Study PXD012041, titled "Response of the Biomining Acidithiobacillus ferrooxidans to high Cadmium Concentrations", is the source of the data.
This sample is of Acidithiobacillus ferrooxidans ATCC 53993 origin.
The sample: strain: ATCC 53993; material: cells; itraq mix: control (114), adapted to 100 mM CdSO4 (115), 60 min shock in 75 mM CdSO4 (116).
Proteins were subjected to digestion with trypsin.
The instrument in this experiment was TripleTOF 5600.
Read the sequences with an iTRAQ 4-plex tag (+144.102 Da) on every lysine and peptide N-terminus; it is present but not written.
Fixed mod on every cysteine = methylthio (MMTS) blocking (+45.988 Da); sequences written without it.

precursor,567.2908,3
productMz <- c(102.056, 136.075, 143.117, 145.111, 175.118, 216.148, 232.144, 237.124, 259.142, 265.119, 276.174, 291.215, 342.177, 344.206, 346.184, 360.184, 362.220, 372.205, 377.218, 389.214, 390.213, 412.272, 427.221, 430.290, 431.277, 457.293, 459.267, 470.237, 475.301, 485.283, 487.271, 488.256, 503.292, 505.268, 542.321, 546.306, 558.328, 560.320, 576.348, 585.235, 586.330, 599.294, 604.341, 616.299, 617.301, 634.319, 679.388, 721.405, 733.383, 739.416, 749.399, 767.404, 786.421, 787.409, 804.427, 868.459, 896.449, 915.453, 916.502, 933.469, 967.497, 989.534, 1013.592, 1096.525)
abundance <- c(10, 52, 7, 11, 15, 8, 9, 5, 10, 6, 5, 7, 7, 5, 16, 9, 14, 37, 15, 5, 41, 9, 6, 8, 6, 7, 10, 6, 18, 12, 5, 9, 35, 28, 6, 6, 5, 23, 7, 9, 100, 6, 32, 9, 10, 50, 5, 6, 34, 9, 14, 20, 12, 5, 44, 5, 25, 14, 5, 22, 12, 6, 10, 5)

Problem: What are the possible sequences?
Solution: SGTLTYEAVEQTTR
Match confidence: 99%

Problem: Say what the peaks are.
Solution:
175.118,y(1)
377.218,y(3)
505.268,y(4)
634.319,y(5)
733.383,y(6)
804.427,y(7)
933.469,y(8)
1096.525,y(9)
599.294,y(10)(2+)
232.144,b(1)
390.213,b(3)
503.292,b(4)
604.341,b(5)
767.404,b(6)
896.449,b(7)
967.497,b(8)
259.142,y(2)-NH3
360.184,y(3)-NH3
487.271,y(4)-H2O
488.256,y(4)-NH3
616.299,y(5)-H2O
617.301,y(5)-NH3
786.421,y(7)-H2O
787.409,y(7)-NH3
915.453,y(8)-H2O
372.205,b(3)-H2O
485.283,b(4)-H2O
586.330,b(5)-H2O
749.399,b(6)-H2O
362.220,a(3)
475.301,a(4)
576.348,a(5)
739.416,a(6)
868.459,a(7)
237.124,internal TY-CO
265.119,internal TY
102.056,imm E
136.075,imm Y
145.111,intact tag